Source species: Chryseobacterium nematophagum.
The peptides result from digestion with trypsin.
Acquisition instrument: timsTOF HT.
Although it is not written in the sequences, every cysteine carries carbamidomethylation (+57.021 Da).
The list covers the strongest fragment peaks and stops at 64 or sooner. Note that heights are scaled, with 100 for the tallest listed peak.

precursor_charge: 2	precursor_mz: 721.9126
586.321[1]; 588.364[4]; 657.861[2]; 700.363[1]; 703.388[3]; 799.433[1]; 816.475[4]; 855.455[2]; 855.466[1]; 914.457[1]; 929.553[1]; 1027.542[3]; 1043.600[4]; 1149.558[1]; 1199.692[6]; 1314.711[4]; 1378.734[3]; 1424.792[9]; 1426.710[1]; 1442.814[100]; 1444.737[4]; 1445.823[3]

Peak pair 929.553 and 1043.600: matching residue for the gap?
Taking the difference yields 114.047, in agreement with asparagine (N), residue mass 114.043.

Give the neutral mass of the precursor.
Using (m/z − 1.00728) × 2, the mass is 1441.811 Da.

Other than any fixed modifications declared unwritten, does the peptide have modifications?
None.

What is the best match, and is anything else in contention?
KDGVNLLDKWVR (confident, 99%)

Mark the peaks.
588.364 y4; 703.388 y5; 816.475 y6; 929.553 y7; 1043.600 y8; 1199.692 y10; 1314.711 y11; 657.861 y11 2+; 855.455 b8; 799.433 y6-NH3; 1442.814 parent

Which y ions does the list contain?
y4, y5, y6, y7, y8, y10 and y11.

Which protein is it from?
MvdD family ATP-grasp ribosomal peptide maturase (D1631_08100, A0A3M7TF20), residues 244 to 255 (other genes whose proteins hold it: 1).

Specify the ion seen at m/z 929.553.
What appears at m/z 929.553 is y7, namely the last 7 residues (LLDKWVR), charge 1+.

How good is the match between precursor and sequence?
The calculated m/z comes out at 721.9094, for an error of +4.5 ppm.